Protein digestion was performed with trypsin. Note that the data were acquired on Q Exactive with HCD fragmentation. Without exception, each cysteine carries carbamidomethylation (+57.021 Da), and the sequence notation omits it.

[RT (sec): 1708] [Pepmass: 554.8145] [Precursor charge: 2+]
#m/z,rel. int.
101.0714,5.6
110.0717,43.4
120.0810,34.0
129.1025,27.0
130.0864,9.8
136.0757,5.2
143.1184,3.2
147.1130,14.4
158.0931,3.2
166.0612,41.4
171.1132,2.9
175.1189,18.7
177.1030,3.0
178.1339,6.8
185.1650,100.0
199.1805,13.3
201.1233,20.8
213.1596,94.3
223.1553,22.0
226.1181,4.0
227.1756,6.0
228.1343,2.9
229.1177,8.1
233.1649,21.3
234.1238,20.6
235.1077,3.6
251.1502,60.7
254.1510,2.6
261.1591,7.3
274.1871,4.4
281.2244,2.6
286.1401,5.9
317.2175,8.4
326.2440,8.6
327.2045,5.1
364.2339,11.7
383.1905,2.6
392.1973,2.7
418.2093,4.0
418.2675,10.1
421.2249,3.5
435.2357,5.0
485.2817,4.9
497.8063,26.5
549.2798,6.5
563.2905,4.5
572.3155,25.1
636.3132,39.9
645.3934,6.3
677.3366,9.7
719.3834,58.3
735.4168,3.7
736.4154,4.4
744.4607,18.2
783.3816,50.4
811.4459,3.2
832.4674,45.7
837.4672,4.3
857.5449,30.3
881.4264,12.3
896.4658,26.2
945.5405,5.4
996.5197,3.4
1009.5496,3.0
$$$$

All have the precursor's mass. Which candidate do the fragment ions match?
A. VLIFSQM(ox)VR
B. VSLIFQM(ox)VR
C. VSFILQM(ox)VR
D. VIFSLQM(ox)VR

A - VLIFSQM(ox)VR. Totals of matched b and y ions: 11 for A, 5 for B, 5 for C and 7 for D.

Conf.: almost certain
Labelled peaks: Q immonium (101.0714) | F immonium (120.0810) | y1-NH3 (158.0931) | y1 (175.1189) | a2 (185.1650) | b2 (213.1596) | y2 (274.1871) | b3 (326.2440) | y6-H2O++ (383.1905) | y6++ (392.1973) | y3 (421.2249) | y4-CH4SO (485.2817) | y4 (549.2798) | y5-CH4SO (572.3155) | y5 (636.3132) | y6-CH4SO (719.3834) | y6 (783.3816) | y7-CH4SO (832.4674) | y7 (896.4658) | y8 (1009.5496)
Probably co-isolated: IHLVNLTGLK [z=2] - y1 (147.1130) | b2 (251.1502) | y3 (317.2175) | b3 (364.2339) | y4 (418.2675) | y6 (645.3934) | y7 (744.4607) | y8 (857.5449)